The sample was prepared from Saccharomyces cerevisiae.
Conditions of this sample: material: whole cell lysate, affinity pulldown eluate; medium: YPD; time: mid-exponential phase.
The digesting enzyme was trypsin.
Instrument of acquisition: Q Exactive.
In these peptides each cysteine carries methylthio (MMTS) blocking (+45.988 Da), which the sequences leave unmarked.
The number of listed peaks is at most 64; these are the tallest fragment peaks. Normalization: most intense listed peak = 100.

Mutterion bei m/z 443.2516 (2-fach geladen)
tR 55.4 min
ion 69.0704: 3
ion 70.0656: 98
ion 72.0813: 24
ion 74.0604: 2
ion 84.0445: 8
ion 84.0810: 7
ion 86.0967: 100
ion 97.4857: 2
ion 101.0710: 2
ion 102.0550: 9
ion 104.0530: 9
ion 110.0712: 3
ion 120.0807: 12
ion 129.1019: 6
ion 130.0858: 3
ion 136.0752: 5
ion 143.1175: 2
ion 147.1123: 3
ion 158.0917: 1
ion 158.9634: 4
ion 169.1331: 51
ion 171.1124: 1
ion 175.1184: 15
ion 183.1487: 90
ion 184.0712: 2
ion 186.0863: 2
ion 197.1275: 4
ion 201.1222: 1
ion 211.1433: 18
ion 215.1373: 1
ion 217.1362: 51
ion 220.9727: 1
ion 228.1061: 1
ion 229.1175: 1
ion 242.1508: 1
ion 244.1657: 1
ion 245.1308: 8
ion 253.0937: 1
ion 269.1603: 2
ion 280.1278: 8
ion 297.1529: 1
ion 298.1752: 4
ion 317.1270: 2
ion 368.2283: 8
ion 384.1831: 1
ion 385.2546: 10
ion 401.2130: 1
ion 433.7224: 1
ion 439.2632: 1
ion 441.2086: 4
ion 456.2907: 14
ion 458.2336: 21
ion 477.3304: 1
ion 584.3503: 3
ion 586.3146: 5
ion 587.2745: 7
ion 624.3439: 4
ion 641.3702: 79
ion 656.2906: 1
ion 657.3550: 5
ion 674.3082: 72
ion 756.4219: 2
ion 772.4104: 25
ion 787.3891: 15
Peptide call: IMGQAPIR
ID confidence: 99%
Other possibilities: none
Mods: none
Molecular formula: C38H68N12O10S
Calculated mass: 884.4902 Da
Error: -1.8 ppm
Bonds covered: 6 of 7
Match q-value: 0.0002
Measured neutral mass: 884.489 Da
Order not shown by the fragments: P6-I7
Fragment annotation:
* 70.0656 = Imm-P
* 84.0445 = Imm-Q-NH3
* 86.0967 = Imm-L/I
* 101.0710 = Imm-Q
* 104.0530 = Imm-M
* 158.0917 = y1-NH3
* 175.1184 = y1
* 183.1487 = internal-PI-CO
* 186.0863 = internal-GQ
* 211.1433 = internal-PI
* 217.1362 = a2
* 245.1308 = b2
* 297.1529 = internal-QAP
* 317.1270 = internal-MGQ
* 368.2283 = y3-NH3
* 385.2546 = y3
* 439.2632 = y4-NH3
* 456.2907 = y4
* 584.3503 = y5
* 624.3439 = y6-NH3
* 641.3702 = y6
* 772.4104 = y7